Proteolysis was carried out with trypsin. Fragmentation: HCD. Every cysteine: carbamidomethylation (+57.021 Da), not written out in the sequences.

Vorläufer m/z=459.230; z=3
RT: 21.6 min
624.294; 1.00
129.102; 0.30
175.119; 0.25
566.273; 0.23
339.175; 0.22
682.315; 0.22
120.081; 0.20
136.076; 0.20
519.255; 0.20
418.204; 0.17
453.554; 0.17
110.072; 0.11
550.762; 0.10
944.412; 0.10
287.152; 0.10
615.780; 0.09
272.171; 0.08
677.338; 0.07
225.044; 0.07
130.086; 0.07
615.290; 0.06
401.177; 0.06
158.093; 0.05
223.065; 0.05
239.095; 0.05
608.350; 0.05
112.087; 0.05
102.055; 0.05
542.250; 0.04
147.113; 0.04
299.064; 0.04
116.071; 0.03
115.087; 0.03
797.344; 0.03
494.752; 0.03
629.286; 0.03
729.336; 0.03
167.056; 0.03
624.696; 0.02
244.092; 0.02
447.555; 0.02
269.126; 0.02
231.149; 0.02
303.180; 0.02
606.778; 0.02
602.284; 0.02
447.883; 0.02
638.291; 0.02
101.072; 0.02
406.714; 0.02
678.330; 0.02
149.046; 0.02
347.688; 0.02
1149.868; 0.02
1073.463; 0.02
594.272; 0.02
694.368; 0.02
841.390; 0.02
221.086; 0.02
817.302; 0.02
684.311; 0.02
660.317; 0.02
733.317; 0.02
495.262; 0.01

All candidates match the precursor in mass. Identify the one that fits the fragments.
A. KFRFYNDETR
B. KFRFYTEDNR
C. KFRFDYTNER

C = KFRFDYTNER.

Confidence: 99%
What each peak is: 175.119 (y1), 418.204 (y3), 519.255 (y4), 682.315 (y5), 797.344 (y6), 944.412 (y7), 550.762 (y8++), 624.294 (y9++), 694.368 (b5), 347.688 (b5++), 158.093 (y1-NH3), 401.177 (y3-NH3), 542.250 (y8-NH3++), 615.290 (y9-H2O++), 615.780 (y9-NH3++), 677.338 (b5-NH3), 339.175 (b5-NH3++), 453.554 (prec-NH3+++), 244.092 (internal NE), 566.273 (internal FRFD), 102.055 (imm. E), 112.087 (imm. R-NH3), 120.081 (imm. F), 136.076 (imm. Y)